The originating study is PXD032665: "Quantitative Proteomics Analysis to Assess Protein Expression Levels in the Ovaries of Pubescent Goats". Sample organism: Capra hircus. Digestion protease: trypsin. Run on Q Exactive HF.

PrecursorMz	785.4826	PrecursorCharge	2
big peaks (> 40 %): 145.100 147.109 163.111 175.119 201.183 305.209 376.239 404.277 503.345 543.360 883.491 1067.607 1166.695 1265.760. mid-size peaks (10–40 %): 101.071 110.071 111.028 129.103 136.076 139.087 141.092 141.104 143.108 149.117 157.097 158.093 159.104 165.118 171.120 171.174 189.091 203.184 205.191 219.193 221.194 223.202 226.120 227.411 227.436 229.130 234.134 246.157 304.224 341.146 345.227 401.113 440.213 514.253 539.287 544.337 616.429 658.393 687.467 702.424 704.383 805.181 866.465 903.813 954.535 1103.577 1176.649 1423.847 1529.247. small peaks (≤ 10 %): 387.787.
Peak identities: 175.119 y1 +R | 246.157 y2 +A | 345.227 y3 +V | 543.360 y5 +VV | 658.393 y6 +D | 883.491 y8 +PQ | 954.535 y9 +A | 1067.607 y10 +L | 1166.695 y11 +V | 404.277 b1 +[+304.2054]-V | 503.345 b2 +V | 616.429 b3 +L | 687.467 b4 +A | 158.093 y1-17 | 229.130 y2-17 | 866.465 y8-17 | 341.146 internal-PQD | 440.213 internal-PQDV | 101.071 immonium Q
Call: [+304.2054]-VVLAPQDVVVAR, probability 99%
Modified residues: an iTRAQ 8-plex tag on the N-terminus | Calculated monoisotopic mass: 1568.9557 Da | Precursor error: -3.2 ppm | Cleavages seen: 9 of 11 | Protein: Inactive tyrosine-protein kinase 7 (PTK7, A0A452FAW0) | Location: 227-238 | Measured neutral mass: 1568.951 Da | Order taken from the database: P5-Q6